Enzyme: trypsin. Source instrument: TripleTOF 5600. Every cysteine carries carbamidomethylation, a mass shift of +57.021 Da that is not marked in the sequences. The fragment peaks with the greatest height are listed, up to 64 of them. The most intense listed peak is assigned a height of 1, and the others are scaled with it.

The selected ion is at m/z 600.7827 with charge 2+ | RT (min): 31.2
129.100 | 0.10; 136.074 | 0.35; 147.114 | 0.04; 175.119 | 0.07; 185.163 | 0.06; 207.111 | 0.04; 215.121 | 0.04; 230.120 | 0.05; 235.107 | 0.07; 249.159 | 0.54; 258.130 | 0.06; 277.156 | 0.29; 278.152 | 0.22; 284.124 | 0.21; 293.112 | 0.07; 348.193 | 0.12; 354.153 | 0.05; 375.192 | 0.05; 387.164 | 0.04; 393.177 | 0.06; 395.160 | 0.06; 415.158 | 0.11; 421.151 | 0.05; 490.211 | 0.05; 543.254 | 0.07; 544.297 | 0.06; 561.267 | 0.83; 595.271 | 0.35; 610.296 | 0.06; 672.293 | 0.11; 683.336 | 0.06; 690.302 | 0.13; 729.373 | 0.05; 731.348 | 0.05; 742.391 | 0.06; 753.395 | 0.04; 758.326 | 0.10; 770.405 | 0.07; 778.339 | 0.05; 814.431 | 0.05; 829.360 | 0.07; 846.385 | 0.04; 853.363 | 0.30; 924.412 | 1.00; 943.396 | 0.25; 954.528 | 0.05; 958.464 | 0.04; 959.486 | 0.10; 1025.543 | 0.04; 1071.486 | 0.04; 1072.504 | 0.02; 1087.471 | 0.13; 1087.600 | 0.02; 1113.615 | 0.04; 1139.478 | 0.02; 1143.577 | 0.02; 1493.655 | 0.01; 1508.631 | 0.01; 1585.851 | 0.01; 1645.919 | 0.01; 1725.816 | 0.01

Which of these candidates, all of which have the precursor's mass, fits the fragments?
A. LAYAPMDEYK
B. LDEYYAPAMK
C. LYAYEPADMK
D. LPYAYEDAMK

The peptide is LYAYEPADMK (C).

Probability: 0.99
Explained peaks:
924.412 → y8
561.267 → y5
249.159 → a2
136.074 → Imm-Y
853.363 → y7
277.156 → b2
278.152 → y2
284.124 → int(PAD)
1087.471 → y9
690.302 → y6
348.193 → b3
672.293 → y6-H2O
129.100 → y1-H2O
235.107 → int(YA)
293.112 → int(YE)
543.254 → y5-H2O
393.177 → y3
147.114 → y1
207.111 → int(YA-CO)